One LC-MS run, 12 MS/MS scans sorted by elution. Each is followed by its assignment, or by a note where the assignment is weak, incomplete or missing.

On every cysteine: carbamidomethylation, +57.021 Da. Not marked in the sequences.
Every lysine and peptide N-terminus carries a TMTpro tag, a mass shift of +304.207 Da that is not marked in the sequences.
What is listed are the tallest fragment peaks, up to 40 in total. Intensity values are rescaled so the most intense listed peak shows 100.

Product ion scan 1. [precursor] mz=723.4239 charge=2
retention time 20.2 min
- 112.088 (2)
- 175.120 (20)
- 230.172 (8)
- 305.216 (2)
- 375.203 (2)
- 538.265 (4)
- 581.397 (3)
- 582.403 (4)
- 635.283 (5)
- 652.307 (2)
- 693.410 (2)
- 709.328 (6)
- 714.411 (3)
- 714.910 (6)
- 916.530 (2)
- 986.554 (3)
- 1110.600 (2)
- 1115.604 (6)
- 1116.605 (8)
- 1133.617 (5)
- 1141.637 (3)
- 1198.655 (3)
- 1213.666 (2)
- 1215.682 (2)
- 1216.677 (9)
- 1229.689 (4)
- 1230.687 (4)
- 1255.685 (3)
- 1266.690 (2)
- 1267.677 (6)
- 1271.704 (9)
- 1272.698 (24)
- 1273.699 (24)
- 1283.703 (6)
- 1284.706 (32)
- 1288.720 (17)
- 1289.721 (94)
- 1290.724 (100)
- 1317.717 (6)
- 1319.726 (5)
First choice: KGNYAER
P(correct): 0.90
Monoisotopic mass: 1444.8284 Da; Share of listed intensity explained: 11%; Backbone bonds with an ion: 5 of 6; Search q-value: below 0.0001
Matched peaks: 175.120 -> y1, 375.203 -> y3, 538.265 -> y4, 652.307 -> y5, 709.328 -> y6, 635.283 -> y5-NH3, 714.411 -> prec-H2O++, 714.910 -> prec-NH3++, 112.088 -> immonium R-NH3, 305.216 -> whole tag

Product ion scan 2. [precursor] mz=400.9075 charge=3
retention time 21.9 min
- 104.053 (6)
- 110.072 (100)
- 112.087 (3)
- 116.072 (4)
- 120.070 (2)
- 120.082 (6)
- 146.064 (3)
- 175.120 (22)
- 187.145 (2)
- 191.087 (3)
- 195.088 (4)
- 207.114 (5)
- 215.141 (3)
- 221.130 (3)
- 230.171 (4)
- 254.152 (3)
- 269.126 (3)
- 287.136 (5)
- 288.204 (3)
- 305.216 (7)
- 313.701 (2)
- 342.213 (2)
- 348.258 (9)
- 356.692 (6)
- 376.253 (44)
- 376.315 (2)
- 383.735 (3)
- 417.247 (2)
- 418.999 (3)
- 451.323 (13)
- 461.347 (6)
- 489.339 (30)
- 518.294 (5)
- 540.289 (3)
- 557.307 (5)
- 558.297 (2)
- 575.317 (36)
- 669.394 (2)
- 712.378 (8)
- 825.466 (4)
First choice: ALHGTLER
P(correct): 0.99
Monoisotopic mass: 1199.6947 Da; Share of listed intensity explained: 81%; Backbone bonds with an ion: 6 of 7; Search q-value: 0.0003; From protein: MKIAA1400 protein (Pcdh10, Q80TE2)
Matched peaks: 175.120 -> y1, 417.247 -> y3, 518.294 -> y4, 575.317 -> y5, 712.378 -> y6, 356.692 -> y6++, 825.466 -> y7, 376.253 -> b1, 489.339 -> b2, 313.701 -> b3++, 342.213 -> b4++, 287.136 -> y2-NH3, 557.307 -> y5-H2O, 383.735 -> b5-H2O++, 348.258 -> a1, 461.347 -> a2, 187.145 -> int TL-CO, 195.088 -> int HG, 215.141 -> int TL, 110.072 -> immonium H, 112.087 -> immonium R-NH3, 305.216 -> whole tag

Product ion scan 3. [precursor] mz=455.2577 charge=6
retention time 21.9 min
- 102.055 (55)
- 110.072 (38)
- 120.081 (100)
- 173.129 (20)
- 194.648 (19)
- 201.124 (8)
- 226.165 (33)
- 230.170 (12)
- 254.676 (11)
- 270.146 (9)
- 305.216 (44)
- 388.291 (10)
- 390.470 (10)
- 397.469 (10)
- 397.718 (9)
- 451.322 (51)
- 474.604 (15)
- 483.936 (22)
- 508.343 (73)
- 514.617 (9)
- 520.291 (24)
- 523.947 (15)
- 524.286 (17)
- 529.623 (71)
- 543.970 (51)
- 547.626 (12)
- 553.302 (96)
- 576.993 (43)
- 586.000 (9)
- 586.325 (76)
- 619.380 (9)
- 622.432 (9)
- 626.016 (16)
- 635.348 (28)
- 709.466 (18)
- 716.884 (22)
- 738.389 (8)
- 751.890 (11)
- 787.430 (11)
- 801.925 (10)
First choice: DRPHEGTRPVHAVFVSEGK
P(correct): 0.90
Monoisotopic mass: 2725.4909 Da; Share of listed intensity explained: 65%; Backbone bonds with an ion: 7 of 18; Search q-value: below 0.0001; From protein: Coronin-1A (Coro1a, O89053)
Matched peaks: 451.322 -> y1, 226.165 -> y1++, 508.343 -> y2, 254.676 -> y2++, 483.936 -> b10+++, 529.623 -> b11+++, 553.302 -> b12+++, 586.325 -> b13+++, 635.348 -> b14+++, 619.380 -> y3-H2O, 716.884 -> b10-NH3++, 102.055 -> immonium E, 110.072 -> immonium H, 120.081 -> immonium F, 305.216 -> whole tag

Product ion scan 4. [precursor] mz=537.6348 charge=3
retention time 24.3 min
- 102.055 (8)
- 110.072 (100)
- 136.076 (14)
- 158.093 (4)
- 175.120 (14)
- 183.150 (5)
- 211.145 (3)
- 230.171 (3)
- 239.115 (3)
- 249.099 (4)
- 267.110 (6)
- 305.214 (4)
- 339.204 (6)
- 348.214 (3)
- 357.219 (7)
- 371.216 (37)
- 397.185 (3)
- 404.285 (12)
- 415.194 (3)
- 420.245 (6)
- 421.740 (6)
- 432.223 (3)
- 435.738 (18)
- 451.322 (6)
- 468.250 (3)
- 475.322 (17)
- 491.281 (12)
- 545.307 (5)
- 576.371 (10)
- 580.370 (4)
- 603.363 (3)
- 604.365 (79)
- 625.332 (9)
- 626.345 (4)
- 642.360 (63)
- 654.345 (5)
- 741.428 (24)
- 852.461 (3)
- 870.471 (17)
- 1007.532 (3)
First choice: VAEHEVPLQER
P(correct): 0.99
Monoisotopic mass: 1609.8749 Da; Share of listed intensity explained: 86%; Backbone bonds with an ion: 9 of 10; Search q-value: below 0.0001; From protein: Isoform 2 of RAB11-binding protein RELCH (Relch, Q148V7-2)
Matched peaks: 175.120 -> y1, 432.223 -> y3, 545.307 -> y4, 642.360 -> y5, 1007.532 -> y8, 404.285 -> b1, 475.322 -> b2, 604.365 -> b3, 741.428 -> b4, 371.216 -> b4++, 870.471 -> b5, 435.738 -> b5++, 158.093 -> y1-NH3, 415.194 -> y3-NH3, 625.332 -> y5-NH3, 852.461 -> b5-H2O, 576.371 -> a3, 183.150 -> int PL-CO, 211.145 -> int PL, 239.115 -> int EH-CO, 249.099 -> int EH-H2O, 267.110 -> int EH, 339.204 -> int PLQ, 468.250 -> int PLQE, 102.055 -> immonium E, 110.072 -> immonium H, 305.214 -> whole tag

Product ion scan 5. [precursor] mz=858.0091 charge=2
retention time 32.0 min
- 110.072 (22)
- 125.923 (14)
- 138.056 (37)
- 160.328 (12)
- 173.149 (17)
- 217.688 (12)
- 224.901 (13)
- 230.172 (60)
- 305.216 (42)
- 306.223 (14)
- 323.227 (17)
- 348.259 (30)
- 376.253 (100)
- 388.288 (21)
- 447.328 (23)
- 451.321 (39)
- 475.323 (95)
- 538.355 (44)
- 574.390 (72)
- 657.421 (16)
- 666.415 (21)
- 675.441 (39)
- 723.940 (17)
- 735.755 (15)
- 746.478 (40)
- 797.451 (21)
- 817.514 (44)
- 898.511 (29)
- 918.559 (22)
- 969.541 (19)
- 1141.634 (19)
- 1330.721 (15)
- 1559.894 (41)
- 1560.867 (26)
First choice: AVVTAATMQSK
P(correct): 0.99
Monoisotopic mass: 1713.9944 Da; Share of listed intensity explained: 67%; Backbone bonds with an ion: 10 of 10; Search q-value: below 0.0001; From protein: Metabotropic glutamate receptor 8 (Grm8, P47743)
Matched peaks: 451.321 -> y1, 538.355 -> y2, 666.415 -> y3, 797.451 -> y4, 898.511 -> y5, 969.541 -> y6, 1141.634 -> y8, 376.253 -> b1, 475.323 -> b2, 574.390 -> b3, 675.441 -> b4, 746.478 -> b5, 817.514 -> b6, 918.559 -> b7, 657.421 -> b4-H2O, 348.259 -> a1, 447.328 -> a2, 305.216 -> whole tag

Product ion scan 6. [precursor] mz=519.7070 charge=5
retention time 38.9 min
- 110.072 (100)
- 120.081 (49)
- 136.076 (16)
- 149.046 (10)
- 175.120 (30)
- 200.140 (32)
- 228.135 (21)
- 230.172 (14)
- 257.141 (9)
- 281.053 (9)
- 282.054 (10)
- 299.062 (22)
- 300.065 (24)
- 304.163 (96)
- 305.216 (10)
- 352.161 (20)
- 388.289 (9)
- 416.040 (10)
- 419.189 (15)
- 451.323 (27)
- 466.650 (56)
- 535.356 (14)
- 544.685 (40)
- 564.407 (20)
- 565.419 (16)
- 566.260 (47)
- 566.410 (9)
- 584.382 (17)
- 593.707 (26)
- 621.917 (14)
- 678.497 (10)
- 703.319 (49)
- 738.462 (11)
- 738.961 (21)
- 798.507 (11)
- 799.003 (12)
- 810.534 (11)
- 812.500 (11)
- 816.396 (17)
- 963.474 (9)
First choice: KLKDYAFIHFDER
P(correct): 0.99
Monoisotopic mass: 2593.4838 Da; Share of listed intensity explained: 61%; Backbone bonds with an ion: 8 of 12; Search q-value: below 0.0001; From protein: Heterogeneous nuclear ribonucleoprotein Q (Syncrip, Q7TMK9)
Matched peaks: 175.120 -> y1, 304.163 -> y2, 419.189 -> y3, 566.260 -> y4, 703.319 -> y5, 352.161 -> y5++, 816.396 -> y6, 963.474 -> y7, 466.650 -> b4+++, 544.685 -> b6+++, 593.707 -> b7+++, 110.072 -> immonium H, 120.081 -> immonium F, 136.076 -> immonium Y, 305.216 -> whole tag

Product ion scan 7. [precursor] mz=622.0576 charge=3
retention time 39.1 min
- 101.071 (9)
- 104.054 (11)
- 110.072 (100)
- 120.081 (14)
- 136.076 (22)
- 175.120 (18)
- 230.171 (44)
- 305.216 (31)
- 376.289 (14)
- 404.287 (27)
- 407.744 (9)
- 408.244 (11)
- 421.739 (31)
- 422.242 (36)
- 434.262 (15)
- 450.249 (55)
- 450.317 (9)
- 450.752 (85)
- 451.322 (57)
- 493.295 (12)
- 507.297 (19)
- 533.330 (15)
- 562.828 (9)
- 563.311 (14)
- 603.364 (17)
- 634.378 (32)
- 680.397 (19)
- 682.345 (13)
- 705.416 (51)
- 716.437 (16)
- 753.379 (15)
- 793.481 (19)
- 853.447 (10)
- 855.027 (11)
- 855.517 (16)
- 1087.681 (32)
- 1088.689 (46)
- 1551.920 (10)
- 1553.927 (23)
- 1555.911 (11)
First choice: VKVELAELQAR
P(correct): 0.55
Next best: other [0.45]
Matched peaks: 175.120 -> y1, 404.287 -> b1, 376.289 -> a1, 101.071 -> immonium Q, 305.216 -> whole tag

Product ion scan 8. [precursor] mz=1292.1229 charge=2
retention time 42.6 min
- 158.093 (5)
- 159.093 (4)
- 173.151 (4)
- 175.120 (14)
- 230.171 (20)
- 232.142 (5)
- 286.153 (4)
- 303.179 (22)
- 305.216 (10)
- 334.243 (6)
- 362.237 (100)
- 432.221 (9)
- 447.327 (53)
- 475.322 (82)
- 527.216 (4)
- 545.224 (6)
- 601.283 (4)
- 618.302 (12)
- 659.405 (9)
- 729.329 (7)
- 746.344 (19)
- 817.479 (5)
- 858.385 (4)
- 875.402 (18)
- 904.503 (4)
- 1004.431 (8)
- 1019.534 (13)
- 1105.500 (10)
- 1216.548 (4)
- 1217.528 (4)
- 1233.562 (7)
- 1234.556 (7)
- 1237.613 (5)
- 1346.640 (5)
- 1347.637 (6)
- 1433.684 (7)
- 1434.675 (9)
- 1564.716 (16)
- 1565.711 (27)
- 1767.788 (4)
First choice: GLPSSASDMSLQTEEQWEAGR
P(correct): 0.99
Monoisotopic mass: 2582.2243 Da; Share of listed intensity explained: 86%; Backbone bonds with an ion: 16 of 20; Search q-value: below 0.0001; From protein: Protein bassoon (Bsn, O88737)
Matched peaks: 175.120 -> y1, 232.142 -> y2, 303.179 -> y3, 432.221 -> y4, 618.302 -> y5, 875.402 -> y7, 1105.500 -> y9, 1233.562 -> y10, 1346.640 -> y11, 1433.684 -> y12, 1564.716 -> y13, 362.237 -> b1, 475.322 -> b2, 659.405 -> b4, 817.479 -> b6, 904.503 -> b7, 1019.534 -> b8, 1237.613 -> b10, 158.093 -> y1-NH3, 286.153 -> y3-NH3, 601.283 -> y5-NH3, 729.329 -> y6-NH3, 858.385 -> y7-NH3, 334.243 -> a1, 447.327 -> a2, 545.224 -> int PSSASD, 159.093 -> immonium W, 305.216 -> whole tag, 1234.556 -> y10 M+1, 1347.637 -> y11 M+1, 1565.711 -> y13 M+1

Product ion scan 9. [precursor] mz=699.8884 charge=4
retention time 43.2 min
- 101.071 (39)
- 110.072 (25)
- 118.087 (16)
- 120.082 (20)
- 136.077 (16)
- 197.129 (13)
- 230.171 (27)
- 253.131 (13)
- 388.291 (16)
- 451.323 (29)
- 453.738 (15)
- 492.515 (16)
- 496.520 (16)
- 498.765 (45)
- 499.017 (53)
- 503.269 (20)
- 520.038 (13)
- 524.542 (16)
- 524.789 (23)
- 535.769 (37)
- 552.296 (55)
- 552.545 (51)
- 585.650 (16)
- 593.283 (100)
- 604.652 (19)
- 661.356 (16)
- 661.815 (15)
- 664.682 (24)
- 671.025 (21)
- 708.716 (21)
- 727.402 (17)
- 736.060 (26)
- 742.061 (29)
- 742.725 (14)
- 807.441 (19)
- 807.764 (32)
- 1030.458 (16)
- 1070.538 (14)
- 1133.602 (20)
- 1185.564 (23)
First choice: TMDRFDDHKGPTITLTQIV
P(correct): 0.90
Monoisotopic mass: 2795.5137 Da; Share of listed intensity explained: 35%; Backbone bonds with an ion: 7 of 18; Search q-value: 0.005; From protein: V-type proton ATPase subunit S1 (Atp6ap1, Q9R1Q9)
Matched peaks: 118.087 -> y1, 1070.538 -> b6, 535.769 -> b6++, 1185.564 -> b7, 593.283 -> b7++, 661.815 -> b8++, 585.650 -> b9+++, 604.652 -> b10+++, 742.061 -> b14+++, 101.071 -> immonium Q, 110.072 -> immonium H, 120.082 -> immonium F

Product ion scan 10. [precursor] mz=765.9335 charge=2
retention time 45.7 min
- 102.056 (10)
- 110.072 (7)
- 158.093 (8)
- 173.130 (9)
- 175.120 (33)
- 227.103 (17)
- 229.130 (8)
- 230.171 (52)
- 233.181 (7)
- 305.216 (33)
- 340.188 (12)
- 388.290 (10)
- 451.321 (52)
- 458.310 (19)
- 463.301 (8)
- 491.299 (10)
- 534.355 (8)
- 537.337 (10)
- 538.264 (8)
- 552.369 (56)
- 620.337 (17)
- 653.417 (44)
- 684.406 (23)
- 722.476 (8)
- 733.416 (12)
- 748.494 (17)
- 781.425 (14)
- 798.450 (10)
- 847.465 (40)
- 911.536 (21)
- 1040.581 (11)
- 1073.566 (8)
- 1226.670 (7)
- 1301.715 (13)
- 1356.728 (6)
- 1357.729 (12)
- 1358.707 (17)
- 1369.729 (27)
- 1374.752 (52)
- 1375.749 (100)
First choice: WELNPEIVAR
P(correct): 0.99
Monoisotopic mass: 1529.8527 Da; Share of listed intensity explained: 35%; Backbone bonds with an ion: 6 of 9; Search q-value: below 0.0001; From protein: Large ribosomal subunit protein bL9m (Mrpl9, Q99N94)
Matched peaks: 175.120 -> y1, 458.310 -> y4, 684.406 -> y6, 798.450 -> y7, 911.536 -> y8, 1040.581 -> y9, 491.299 -> b1, 620.337 -> b2, 733.416 -> b3, 847.465 -> b4, 1073.566 -> b6, 158.093 -> y1-NH3, 229.130 -> y2-NH3, 781.425 -> y7-NH3, 463.301 -> a1, 340.188 -> int PEI, 102.056 -> immonium E, 305.216 -> whole tag

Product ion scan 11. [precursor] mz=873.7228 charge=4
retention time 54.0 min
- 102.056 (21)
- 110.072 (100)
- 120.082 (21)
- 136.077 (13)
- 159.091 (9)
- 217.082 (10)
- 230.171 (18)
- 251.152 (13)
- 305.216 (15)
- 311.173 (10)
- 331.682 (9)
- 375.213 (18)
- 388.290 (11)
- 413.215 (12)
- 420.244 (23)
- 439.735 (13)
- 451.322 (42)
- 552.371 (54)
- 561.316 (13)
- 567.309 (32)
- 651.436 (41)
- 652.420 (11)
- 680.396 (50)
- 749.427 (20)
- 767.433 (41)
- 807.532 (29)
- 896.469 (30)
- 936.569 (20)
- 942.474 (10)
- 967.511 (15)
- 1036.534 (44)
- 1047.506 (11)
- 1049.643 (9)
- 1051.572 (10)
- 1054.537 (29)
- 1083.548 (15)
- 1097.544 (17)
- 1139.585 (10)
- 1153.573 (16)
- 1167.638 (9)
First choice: DFLSEASIMGQFDHPNVIHLEGVVTK
P(correct): 0.99
Monoisotopic mass: 3490.8416 Da; Share of listed intensity explained: 80%; Backbone bonds with an ion: 16 of 25; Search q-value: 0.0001; From protein: Ephrin type-B receptor 2 (Ephb2, P54763)
Matched peaks: 451.322 -> y1, 552.371 -> y2, 651.436 -> y3, 807.532 -> y5, 936.569 -> y6, 1049.643 -> y7, 420.244 -> b1, 567.309 -> b2, 680.396 -> b3, 767.433 -> b4, 896.469 -> b5, 967.511 -> b6, 1054.537 -> b7, 1167.638 -> b8, 1047.506 -> b16++, 1153.573 -> b18++, 749.427 -> b4-H2O, 1036.534 -> b7-H2O, 217.082 -> int SE, 251.152 -> int IH, 311.173 -> int PNV, 561.316 -> int PNVIH, 102.056 -> immonium E, 110.072 -> immonium H, 120.082 -> immonium F, 305.216 -> whole tag

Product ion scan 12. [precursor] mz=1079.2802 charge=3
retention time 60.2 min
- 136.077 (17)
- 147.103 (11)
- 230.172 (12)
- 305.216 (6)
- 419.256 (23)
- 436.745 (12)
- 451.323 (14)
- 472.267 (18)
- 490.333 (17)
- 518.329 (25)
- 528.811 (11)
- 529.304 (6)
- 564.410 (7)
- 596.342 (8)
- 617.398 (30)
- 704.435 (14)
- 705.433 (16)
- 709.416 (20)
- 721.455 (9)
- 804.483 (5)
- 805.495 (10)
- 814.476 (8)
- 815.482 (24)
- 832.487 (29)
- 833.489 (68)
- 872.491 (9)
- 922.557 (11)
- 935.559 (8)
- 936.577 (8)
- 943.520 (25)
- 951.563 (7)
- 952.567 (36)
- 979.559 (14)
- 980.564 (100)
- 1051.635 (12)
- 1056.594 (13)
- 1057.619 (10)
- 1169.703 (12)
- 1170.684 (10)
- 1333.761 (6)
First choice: AGYLYALLYLNTEIGPGTVGETAIK
P(correct): 0.90
Monoisotopic mass: 3234.8037 Da; Share of listed intensity explained: 21%; Backbone bonds with an ion: 10 of 24; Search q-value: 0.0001; From protein: LanC-like protein 2 (Lancl2, Q9JJK2)
Matched peaks: 451.323 -> y1, 564.410 -> y2, 922.557 -> y6, 1333.761 -> y11, 596.342 -> b3, 709.416 -> b4, 872.491 -> b5, 943.520 -> b6, 1056.594 -> b7, 1169.703 -> b8, 136.077 -> immonium Y, 305.216 -> whole tag

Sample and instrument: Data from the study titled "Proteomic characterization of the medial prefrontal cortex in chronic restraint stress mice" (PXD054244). Sample from Mus musculus. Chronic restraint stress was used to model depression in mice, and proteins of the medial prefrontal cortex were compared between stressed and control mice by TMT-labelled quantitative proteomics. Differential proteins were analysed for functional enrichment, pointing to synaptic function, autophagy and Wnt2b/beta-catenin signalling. The sample: material: medial prefrontal cortex. Peptides were generated by digestion with trypsin. Run on Orbitrap Fusion Lumos.